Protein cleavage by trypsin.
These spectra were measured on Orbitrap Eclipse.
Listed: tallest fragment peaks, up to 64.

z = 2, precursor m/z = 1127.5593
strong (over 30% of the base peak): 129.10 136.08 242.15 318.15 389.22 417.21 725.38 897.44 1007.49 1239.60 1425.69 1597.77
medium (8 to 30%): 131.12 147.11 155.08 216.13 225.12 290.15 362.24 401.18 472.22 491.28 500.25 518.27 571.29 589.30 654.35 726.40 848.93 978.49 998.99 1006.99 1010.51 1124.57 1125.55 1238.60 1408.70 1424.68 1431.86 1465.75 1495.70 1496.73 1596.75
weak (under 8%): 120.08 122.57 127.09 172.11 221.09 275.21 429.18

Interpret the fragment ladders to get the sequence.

Since the precursor at m/z 1127.5593 has charge 2+, its neutral mass is 2253.104 Da.

y ladder from the C-terminus, baseline water + proton = 19.018:
y1 147.11: +128.09 = K
y2 275.21: +128.10 = K
y3 362.24: +87.03 = S
y4 491.28: +129.04 = E
y5 654.35: +163.07 = Y
y6 725.38: +71.03 = A
y8 897.44: +172.06 = a gap that may be D + G (this step gives no order)
y9 1010.51: +113.07 = L/I
y10 1124.57: +114.06 = N
y11 1238.60: +114.03 = N
y12 1424.68: +186.08 = W
y13 1495.70: +71.02 = A
y14 1596.75: +101.05 = T
Between the last y ion and the whole peptide (MH+): 657.36 = a gap (residues unknown)

These singly charged ions give only part of the sequence: (657.36 Da)TAWNNL(172.06 Da)AYESKK. Read L as L or I.

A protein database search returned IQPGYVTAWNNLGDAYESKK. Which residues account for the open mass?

657.36 = IQPGYV (calculated 657.349)
172.06 = GD (calculated 172.048)
The peptide's calculated mass is 2253.107 Da.

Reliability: secure, 99%
Peak assignments: 147.11 = y1, 275.21 = y2, 362.24 = y3, 491.28 = y4, 654.35 = y5, 725.38 = y6, 897.44 = y8, 1010.51 = y9, 1124.57 = y10, 1238.60 = y11, 1424.68 = y12, 1495.70 = y13, 1596.75 = y14, 1006.99 = y18(2+), 242.15 = b2, 129.10 = y1-H2O, 225.12 = b2-NH3, 318.15 = internal PGY, 417.21 = internal PGYV, 518.27 = internal PGYVT, 589.30 = internal PGYVTA, 136.08 = immonium Y, 1239.60 = y11 isotope, 1597.77 = y14 isotope